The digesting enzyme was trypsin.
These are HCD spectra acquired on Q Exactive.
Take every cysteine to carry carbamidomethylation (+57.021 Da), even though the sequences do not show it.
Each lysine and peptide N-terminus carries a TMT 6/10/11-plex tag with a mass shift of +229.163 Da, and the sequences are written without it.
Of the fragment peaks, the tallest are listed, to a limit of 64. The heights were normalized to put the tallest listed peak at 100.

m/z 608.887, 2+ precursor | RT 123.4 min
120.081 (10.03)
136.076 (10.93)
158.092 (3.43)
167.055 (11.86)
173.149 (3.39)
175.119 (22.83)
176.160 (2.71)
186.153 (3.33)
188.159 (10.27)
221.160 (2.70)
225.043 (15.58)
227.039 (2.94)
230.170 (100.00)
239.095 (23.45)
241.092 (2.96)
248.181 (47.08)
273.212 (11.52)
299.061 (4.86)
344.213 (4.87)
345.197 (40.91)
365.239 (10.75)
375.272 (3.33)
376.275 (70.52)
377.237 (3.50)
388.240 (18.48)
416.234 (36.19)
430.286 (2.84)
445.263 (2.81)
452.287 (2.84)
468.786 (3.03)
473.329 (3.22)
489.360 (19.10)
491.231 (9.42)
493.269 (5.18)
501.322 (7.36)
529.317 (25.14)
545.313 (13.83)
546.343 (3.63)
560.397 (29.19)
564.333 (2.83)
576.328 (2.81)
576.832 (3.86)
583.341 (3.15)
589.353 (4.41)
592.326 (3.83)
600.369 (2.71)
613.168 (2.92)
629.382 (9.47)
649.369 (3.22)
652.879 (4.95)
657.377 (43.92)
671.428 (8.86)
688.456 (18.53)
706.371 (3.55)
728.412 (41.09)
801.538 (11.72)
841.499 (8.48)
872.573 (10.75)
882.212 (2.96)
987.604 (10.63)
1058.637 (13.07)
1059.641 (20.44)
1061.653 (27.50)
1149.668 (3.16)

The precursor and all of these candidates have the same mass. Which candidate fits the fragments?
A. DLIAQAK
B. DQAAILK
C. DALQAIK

Answer: C
Matched b and y ions: 4 for A, 6 for B and 12 for C.

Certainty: 95%
Marked peaks:
- tag ion, 230.170
- b1, 345.197
- y1, 376.275
- a2, 388.240
- b2, 416.234
- y2, 489.360
- a3, 501.322
- b3, 529.317
- y3, 560.397
- parent-17^2+, 600.369
- a4, 629.382
- b4, 657.377
- y4-17, 671.428
- y4, 688.456
- b5, 728.412
- y5, 801.538
- b6, 841.499
- y6, 872.573